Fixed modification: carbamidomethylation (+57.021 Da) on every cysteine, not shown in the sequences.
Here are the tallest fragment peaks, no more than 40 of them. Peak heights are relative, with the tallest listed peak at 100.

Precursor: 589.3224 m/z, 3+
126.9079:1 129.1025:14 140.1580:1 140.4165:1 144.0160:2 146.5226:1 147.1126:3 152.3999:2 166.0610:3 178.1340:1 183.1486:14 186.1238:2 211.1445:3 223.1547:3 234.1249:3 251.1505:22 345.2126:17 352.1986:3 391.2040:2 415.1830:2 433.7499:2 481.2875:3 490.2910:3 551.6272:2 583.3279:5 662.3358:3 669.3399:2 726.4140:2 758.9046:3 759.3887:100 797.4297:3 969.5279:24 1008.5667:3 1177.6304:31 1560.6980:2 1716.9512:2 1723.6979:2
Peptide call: LHTM(ox)LGKPIPSTEPTK
Estimated probability: 99%
Modified residues: oxidation on M4
Chemical formula: C78H132N20O24S
Precursor mass error: +0.5 ppm
Explained intensity: 74%
Cleavages seen: 9 of 15
Neutral mass: 1764.945 Da
Fragment matches:
147.1126 → y1
345.2126 → y3
662.3358 → y6
759.3887 → y7
969.5279 → y9
551.6272 → y15+++
251.1505 → b2
352.1986 → b3
669.3399 → b6
797.4297 → b7
129.1025 → y1-H2O
223.1547 → a2
183.1486 → internal PI-CO
186.1238 → internal GK
211.1445 → internal PI
415.1830 → internal PSTE

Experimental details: Species in the dataset: Spodoptera frugiperda and Trichoplusia ni. The sample: strain: High Five; material: cells; extract: tryptic peptides, high pH reversed-phase prefractionated; method: MaxQuant Andromeda peak list, HCD FTMS. The protease here was trypsin. Note that fragments of known charge are reported as if singly charged.